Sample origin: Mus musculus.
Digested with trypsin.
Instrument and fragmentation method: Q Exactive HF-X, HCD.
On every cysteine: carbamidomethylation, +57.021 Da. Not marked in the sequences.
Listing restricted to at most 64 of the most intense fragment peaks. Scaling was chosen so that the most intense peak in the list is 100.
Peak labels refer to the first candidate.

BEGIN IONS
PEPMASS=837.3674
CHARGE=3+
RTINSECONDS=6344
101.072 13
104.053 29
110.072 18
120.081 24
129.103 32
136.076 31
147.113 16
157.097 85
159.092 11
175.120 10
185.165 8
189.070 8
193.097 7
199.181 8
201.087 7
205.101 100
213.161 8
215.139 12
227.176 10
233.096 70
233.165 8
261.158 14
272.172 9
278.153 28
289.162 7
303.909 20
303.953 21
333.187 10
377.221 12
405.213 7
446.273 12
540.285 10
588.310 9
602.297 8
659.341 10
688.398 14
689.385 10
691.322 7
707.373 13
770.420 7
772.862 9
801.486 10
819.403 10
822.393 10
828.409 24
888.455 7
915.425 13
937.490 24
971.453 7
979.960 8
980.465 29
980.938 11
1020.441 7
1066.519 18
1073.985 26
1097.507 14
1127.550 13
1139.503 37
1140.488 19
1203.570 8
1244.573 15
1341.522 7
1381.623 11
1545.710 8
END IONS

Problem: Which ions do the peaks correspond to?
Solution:
m/z 101.072: imm(Q)
m/z 104.053: imm(M)
m/z 110.072: imm(H)
m/z 120.081: imm(F)
m/z 129.103: y(1)-H2O
m/z 136.076: imm(Y)
m/z 147.113: y(1)
m/z 159.092: imm(W)
m/z 189.070: internal MG
m/z 205.101: a(2)
m/z 233.096: b(2)
m/z 278.153: y(2)
m/z 377.221: y(3)
m/z 540.285: y(4)
m/z 691.322: y(11)^2
m/z 772.862: y(12)^2
m/z 822.393: y(13)^2
m/z 915.425: y(14)^2
m/z 937.490: y(8)
m/z 971.453: y(15)-NH3^2
m/z 979.960: y(15)^2
m/z 1073.985: y(17)^2
m/z 1097.507: y(9)
m/z 1139.503: y(18)^2
m/z 1244.573: y(10)
m/z 1381.623: y(11)

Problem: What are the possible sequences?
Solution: TMMGMEWVYHFCPQTAYVMK (99%)

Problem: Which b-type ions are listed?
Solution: b2.

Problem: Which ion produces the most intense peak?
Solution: At m/z 205.101: a(2), corresponding to the first 2 residues (TM), charge 1+, minus CO.